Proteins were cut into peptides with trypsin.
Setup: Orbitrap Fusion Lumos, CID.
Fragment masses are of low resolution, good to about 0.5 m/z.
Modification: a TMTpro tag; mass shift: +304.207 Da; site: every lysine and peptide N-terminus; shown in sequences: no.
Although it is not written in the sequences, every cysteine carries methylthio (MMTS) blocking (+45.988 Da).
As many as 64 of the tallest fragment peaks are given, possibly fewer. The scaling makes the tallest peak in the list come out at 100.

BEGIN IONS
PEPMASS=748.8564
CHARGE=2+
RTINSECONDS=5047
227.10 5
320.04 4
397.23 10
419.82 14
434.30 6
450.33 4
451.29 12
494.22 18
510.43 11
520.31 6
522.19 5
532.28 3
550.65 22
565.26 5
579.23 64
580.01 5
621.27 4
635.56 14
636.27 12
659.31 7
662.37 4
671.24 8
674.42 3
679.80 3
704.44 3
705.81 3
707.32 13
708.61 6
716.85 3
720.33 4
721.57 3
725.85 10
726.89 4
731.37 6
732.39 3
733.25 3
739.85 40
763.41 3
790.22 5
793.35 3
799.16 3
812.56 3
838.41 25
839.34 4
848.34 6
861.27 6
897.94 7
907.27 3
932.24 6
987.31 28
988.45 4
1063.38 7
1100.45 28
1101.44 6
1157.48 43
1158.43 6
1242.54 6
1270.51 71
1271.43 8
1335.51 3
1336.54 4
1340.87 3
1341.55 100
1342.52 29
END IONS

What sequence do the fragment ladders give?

The neutral mass of the precursor (m/z 748.8564, 2+) is 1495.698 Da.

y ladder from the C-terminus, baseline water + proton = 19.018:
y2 227.10: +208.08 = a mass that would fit A + H
y4 397.23: +170.13 = a mass that would fit A + V, or G + L/I
y5 510.43: +113.20 = L/I
y6 659.31: +148.88 = C(+45.99)
y7 790.22: +130.91 = M
y8 861.27: +71.05 = A
y10 1063.38: +202.11 = a mass that would fit A + M, or D + S, or T + T
From the end of the y ladder to the whole peptide (MH+): 433.33 = E with the terminal +304.21

Take a proton (1.007) as the start and read the b series from the N-terminus:
b1 434.30: +433.29 = E with the terminal +304.21
b2 565.26: +130.96 = M
b3 636.27: +71.01 = A
b4 707.32: +71.05 = A
b5 838.41: +131.09 = M
b6 987.31: +148.90 = C(+45.99)
b7 1100.45: +113.14 = L/I
b8 1157.48: +57.03 = G
b9 1270.51: +113.03 = L/I
b10 1341.55: +71.04 = A
(MH+ - H2O) less the final b ion: 137.14 = H

The spectrum is assigned to EMAAMCLGLAH, calculated mass 1495.698 Da. The mass differences alone cannot distinguish L from I.

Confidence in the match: 99%
Matched peaks:
  227.10 y2
  397.23 y4
  434.30 b1
  510.43 y5
  532.28 y10++
  565.26 b2
  636.27 b3
  659.31 y6
  707.32 b4
  739.85 precursor-H2O++
  790.22 y7
  838.41 b5
  839.34 b5 isotope
  861.27 y8
  987.31 b6
  988.45 b6 isotope
  1063.38 y10
  1100.45 b7
  1101.44 b7 isotope
  1157.48 b8
  1158.43 b8 isotope
  1242.54 a9
  1270.51 b9
  1271.43 b9 isotope
  1341.55 b10
  1342.52 b10 isotope